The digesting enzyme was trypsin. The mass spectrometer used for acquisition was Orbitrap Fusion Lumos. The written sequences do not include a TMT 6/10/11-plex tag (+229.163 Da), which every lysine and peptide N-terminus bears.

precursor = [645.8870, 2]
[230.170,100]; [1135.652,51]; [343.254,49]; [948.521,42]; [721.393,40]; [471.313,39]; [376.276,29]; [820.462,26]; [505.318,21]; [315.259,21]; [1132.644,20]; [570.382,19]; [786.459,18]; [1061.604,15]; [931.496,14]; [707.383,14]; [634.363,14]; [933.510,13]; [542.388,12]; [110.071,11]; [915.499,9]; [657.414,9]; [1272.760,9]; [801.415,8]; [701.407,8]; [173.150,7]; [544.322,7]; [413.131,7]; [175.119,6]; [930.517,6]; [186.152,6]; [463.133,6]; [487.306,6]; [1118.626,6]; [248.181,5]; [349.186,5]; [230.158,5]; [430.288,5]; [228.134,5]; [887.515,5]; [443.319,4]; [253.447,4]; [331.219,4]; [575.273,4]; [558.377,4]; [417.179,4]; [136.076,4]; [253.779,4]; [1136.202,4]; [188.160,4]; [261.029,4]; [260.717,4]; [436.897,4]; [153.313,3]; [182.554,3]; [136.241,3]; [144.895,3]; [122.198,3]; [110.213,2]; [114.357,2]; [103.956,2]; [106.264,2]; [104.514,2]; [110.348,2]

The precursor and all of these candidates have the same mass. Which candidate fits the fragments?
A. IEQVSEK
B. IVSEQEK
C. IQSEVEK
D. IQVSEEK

Option D, IQVSEEK.

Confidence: 0.99
What each peak is: 376.276 is y1+ | 505.318 is y2+ | 634.363 is y3+ | 721.393 is y4+ | 820.462 is y5+ | 948.521 is y6+ | 343.254 is b1+ | 471.313 is b2+ | 570.382 is b3+ | 657.414 is b4+ | 786.459 is b5+ | 915.499 is b6+ | 487.306 is y2-H2O+ | 930.517 is y6-H2O+ | 931.496 is y6-NH3+ | 315.259 is a1+ | 443.319 is a2+ | 542.388 is a3+ | 228.134 is int(QV) | 230.170 is intact tag